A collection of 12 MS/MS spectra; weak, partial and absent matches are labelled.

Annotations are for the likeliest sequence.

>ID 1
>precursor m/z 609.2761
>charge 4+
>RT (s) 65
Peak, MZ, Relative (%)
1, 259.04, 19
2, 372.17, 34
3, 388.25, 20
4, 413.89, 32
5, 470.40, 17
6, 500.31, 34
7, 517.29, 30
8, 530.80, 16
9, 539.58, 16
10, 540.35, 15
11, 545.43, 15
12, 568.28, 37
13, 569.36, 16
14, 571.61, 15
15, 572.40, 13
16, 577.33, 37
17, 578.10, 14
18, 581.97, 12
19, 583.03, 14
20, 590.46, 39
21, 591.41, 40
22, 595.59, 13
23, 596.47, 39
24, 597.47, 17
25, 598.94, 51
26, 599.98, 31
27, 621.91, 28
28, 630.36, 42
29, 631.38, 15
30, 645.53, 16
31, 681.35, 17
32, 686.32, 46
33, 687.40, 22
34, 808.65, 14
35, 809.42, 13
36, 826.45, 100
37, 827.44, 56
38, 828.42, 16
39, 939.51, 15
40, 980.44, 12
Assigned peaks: 500.31: y4; 517.29: a5; 545.43: b5; 596.47: b10 2+; 621.91: y11 2+; 686.32: y6; 808.65: y14 2+
Call: SNQNTC(+57.02)INQMPC(+57.02)VSLGEPVER via the M+1 peak [80%]

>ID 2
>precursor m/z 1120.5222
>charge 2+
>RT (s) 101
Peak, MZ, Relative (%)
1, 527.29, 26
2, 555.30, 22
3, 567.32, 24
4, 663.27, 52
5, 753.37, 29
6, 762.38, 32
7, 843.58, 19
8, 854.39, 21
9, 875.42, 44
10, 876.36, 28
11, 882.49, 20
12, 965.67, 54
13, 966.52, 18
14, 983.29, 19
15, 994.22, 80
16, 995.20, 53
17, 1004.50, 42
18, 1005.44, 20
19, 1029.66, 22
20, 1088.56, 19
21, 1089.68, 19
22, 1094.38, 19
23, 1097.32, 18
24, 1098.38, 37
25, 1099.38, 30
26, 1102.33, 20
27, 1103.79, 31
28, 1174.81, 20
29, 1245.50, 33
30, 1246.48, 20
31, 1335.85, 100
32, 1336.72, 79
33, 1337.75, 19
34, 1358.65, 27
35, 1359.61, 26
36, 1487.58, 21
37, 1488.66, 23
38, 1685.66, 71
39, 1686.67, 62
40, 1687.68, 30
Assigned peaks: 527.29: a6; 555.30: b6; 567.32: y4; 753.37: y6 or b8; 843.58: y14 2+; 854.39: y7; 882.49: b9; 965.67: y16 2+; 983.29: y8; 994.22: y17 2+; 1029.66: y18 2+; 1098.38: y9; 1099.38: y9 iso1; 1245.50: y10; 1246.48: y10 iso1; 1358.65: y11; 1359.61: y11 iso1; 1487.58: y12; 1488.66: y12 iso1; 1685.66: y14; 1686.67: y14 iso1
Call: (+26.02)-VGAGPFPTELFDETGEFLC(+57.02)K [85%]

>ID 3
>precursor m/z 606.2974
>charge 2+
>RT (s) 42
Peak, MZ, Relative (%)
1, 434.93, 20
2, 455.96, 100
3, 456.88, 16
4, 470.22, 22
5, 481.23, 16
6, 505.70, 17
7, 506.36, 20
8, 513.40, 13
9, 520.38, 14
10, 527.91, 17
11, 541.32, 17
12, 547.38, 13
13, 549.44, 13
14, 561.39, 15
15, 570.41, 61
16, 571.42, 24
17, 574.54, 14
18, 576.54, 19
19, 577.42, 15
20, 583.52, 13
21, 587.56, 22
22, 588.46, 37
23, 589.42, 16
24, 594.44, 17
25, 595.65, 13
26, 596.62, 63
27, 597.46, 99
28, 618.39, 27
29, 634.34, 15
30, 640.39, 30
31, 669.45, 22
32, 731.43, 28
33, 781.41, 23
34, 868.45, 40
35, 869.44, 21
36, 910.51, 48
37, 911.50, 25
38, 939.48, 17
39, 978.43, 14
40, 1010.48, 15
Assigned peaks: 434.93: y8 2+; 470.22: y9 2+; 481.23: b4; 527.91: y10 2+; 547.38: y5; 597.46: p-H2O 2+; 618.39: y6; 731.43: y7; 868.45: y8; 869.44: y8 iso1; 939.48: y9; 978.43: b9
Call: (+42.01)-DDAHLAALESK [80%]

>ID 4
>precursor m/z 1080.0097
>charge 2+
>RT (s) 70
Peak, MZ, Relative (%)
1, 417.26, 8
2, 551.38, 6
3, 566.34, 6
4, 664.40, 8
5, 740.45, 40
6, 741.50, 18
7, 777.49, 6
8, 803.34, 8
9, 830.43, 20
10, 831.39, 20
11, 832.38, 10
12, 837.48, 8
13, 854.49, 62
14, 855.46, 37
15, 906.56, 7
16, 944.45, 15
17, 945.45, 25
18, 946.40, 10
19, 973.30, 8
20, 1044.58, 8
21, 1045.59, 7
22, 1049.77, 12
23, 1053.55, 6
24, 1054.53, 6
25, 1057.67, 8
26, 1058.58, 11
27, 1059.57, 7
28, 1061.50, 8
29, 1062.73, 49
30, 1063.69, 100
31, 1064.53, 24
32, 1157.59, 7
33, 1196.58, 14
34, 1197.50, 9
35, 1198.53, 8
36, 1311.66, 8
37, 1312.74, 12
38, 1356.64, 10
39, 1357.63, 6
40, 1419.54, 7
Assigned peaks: 740.45: y6; 741.50: y6 iso1; 803.34: b8; 837.48: y7-H2O; 945.45: b9-H2O; 946.40: b9-H2O iso1; 1157.59: b11-H2O; 1196.58: y10; 1197.50: y10 iso1; 1356.64: y11; 1357.63: y11 iso1; 1419.54: b13
Call: DVTTGDTLC(+57.02)DPEN(+0.98)PIILER [85%]

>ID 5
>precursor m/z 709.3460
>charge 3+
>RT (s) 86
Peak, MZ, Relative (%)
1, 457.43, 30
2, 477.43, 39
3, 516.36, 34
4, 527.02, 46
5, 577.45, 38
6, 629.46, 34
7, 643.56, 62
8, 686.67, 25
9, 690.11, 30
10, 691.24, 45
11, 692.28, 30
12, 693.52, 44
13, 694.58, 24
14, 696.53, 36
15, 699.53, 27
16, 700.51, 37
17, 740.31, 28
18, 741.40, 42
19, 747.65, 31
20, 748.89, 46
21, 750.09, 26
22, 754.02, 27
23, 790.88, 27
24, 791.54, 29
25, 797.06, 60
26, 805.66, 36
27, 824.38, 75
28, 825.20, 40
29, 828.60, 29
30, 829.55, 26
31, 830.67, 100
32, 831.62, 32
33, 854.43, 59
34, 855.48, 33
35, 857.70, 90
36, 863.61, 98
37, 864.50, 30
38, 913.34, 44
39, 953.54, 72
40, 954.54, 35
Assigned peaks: 516.36: y4; 629.46: y5; 693.52: y12 2+; 700.51: y6; 740.31: b13-H2O 2+; 741.40: b6; 828.60: y7; 913.34: y15 2+
Call: DGQ(+0.98)YYLTEQQAQAILDLR [25%]; else DGQYYLTEQQ(+0.98)AQAILDLR [20%]; else DGQYYLTEQ(+0.98)QAQAILDLR [15%]; else DGQYYLTEQQAQ(+0.98)AILDLR [15%]

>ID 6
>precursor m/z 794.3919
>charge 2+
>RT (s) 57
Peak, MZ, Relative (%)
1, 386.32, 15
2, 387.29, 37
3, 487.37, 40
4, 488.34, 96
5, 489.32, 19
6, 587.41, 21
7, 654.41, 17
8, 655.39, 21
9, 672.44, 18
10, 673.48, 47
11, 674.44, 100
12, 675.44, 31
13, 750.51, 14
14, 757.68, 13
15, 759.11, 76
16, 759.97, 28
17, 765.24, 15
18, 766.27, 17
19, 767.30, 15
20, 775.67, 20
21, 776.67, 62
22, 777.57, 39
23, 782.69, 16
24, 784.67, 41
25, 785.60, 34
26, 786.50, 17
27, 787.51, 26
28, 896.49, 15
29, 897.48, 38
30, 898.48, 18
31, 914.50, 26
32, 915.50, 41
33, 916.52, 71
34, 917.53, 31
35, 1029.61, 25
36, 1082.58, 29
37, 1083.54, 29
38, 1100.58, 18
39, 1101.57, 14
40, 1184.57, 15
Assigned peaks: 387.29: y3; 488.34: y4; 489.32: y4 iso1; 587.41: y5; 654.41: b6-H2O; 655.39: b6-NH3; 672.44: b6; 674.44: y6; 675.44: y6 iso1; 787.51: y7; 896.49: b8-H2O; 897.48: b8-NH3; 898.48: b8-NH3 iso1; 914.50: b8; 916.52: y8; 917.53: y8 iso1; 1029.61: y9; 1082.58: b10-H2O; 1100.58: b10; 1101.57: b10 iso1; 1184.57: b11-NH3
Call: LDDNTIEISVTPN(+0.98)R [95%]

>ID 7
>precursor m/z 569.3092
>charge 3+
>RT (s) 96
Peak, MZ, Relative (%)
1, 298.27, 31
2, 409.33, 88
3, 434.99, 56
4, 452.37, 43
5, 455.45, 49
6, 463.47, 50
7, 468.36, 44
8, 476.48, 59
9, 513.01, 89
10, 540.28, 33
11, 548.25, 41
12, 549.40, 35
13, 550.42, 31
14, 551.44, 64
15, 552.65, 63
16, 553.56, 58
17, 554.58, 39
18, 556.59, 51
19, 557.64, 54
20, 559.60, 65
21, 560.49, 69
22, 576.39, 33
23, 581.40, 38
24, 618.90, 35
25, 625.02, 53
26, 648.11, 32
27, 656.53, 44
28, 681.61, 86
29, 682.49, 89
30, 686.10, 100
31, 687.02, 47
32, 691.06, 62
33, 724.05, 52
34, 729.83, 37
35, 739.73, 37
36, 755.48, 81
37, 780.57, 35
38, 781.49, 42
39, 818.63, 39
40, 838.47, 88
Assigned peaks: nothing assigned
Call: not identified

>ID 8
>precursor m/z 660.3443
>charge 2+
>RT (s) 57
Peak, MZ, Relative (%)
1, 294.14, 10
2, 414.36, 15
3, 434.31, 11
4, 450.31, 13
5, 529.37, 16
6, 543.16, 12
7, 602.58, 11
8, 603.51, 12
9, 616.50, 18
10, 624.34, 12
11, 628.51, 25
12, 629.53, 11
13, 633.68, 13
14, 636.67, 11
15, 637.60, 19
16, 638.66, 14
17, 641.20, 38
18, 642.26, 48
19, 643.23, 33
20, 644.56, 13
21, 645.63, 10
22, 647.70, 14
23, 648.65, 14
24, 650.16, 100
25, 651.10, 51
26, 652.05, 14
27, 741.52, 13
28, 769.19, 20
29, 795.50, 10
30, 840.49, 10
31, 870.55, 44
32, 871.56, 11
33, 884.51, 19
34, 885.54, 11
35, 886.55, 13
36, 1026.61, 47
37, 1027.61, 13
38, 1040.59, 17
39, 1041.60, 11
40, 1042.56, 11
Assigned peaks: nothing assigned
Call: no peptide assigned

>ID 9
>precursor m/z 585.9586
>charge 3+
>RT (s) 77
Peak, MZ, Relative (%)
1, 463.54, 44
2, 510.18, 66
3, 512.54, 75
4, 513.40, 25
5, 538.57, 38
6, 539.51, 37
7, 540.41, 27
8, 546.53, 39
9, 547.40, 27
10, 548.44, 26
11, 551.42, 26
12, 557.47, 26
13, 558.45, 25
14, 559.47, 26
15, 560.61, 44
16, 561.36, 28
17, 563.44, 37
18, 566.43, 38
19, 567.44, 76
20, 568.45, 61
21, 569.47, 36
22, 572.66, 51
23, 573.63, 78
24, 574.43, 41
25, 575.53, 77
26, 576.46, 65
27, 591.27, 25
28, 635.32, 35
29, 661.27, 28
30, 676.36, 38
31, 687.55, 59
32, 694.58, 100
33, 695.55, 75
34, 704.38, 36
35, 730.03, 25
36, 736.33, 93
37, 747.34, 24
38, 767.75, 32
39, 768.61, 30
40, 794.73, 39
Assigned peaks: nothing assigned
Call: unassigned

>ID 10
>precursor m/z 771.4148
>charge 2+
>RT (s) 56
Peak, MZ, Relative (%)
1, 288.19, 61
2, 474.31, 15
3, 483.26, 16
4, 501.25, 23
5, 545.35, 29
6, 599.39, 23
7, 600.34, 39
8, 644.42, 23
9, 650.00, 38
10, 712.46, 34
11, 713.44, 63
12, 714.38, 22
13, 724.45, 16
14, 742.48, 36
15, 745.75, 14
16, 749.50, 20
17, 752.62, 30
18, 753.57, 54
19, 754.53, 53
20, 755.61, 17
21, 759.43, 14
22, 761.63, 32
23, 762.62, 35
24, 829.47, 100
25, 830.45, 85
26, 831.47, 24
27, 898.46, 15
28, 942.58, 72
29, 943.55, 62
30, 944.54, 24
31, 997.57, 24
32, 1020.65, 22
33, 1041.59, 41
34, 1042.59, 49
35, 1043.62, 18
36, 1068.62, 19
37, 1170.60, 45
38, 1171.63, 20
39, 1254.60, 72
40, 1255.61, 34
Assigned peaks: 288.19: y2; 474.31: y4; 483.26: b5-H2O; 501.25: b5; 545.35: y5; 600.34: b6; 644.42: y6; 650.00: y12 2+; 713.44: b7; 714.38: b7 iso1; 762.62: p-H2O 2+; 829.47: y8; 898.46: b9; 942.58: y9; 997.57: b10; 1041.59: y10; 1068.62: b11; 1170.60: y11; 1171.63: y11 iso1; 1254.60: b13; 1255.61: b13 iso1
Call: GADKQ(+0.98)VIGQVAADLR [98%]

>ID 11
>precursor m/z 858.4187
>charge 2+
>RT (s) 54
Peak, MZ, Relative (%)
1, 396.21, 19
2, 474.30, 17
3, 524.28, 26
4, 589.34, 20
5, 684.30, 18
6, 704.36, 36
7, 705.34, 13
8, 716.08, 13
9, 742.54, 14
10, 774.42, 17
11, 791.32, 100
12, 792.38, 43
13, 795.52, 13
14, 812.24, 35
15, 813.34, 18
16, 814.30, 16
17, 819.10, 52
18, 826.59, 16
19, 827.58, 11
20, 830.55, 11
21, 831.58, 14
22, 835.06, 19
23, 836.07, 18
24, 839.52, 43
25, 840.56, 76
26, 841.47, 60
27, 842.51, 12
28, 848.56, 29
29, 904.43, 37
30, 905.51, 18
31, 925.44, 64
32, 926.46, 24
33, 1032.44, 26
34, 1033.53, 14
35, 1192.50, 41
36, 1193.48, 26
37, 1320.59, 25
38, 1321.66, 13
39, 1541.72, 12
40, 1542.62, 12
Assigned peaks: 396.21: b4; 474.30: y4; 524.28: b5; 589.34: y5; 684.30: b6; 704.36: y6; 705.34: y6 iso1; 774.42: y7-NH3; 791.32: y7; 792.38: y7 iso1; 812.24: b7; 813.34: b7 iso1; 904.43: y8; 905.51: y8 iso1; 925.44: b8; 926.46: b8 iso1; 1032.44: y9; 1033.53: y9 iso1; 1192.50: y10; 1193.48: y10 iso1; 1320.59: y11; 1321.66: y11 iso1; 1541.72: b14; 1542.62: b14 iso1
Call: (+26.02)-LGAQQC(+57.02)QLSDDSLVR [85%]

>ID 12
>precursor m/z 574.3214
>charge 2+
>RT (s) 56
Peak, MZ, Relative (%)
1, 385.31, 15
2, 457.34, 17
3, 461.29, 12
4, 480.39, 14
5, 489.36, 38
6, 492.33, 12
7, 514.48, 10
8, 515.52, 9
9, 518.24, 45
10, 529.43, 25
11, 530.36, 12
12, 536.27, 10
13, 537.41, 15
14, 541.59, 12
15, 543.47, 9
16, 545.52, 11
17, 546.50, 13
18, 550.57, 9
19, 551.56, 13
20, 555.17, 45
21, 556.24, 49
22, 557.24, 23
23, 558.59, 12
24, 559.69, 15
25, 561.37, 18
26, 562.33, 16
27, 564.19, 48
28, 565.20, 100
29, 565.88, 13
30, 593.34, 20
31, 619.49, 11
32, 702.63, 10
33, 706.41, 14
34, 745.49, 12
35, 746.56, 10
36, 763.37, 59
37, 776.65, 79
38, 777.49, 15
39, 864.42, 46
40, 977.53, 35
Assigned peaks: 385.31: b4; 489.36: y9 2+; 492.33: y4; 537.41: b6-H2O; 565.20: p-H2O 2+; 593.34: y5; 706.41: y6; 763.37: y7; 864.42: y8; 977.53: y9
Call: VALTGLTMAE(+14.02)K [80%]

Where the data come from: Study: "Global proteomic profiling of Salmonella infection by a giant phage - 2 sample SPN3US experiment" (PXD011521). The study profiles the proteome of Salmonella enterica serovar Typhimurium cells infected with the giant phage SPN3US. It compares them with an uninfected culture at 20 minutes post infection. Each sample's gel lane was cut into six slices that were analysed separately. Cells pelleted and boiled in SDS buffer; SDS-PAGE with six gel slices per lane; TCEP reduction, iodoacetamide alkylation, trypsin digestion; label-free HPLC-ESI-MS/MS on an LTQ Orbitrap Velos Pro. Digestion enzyme: trypsin. Instrument | LTQ Orbitrap Velos. Expect fragment mass errors of up to 0.5 m/z.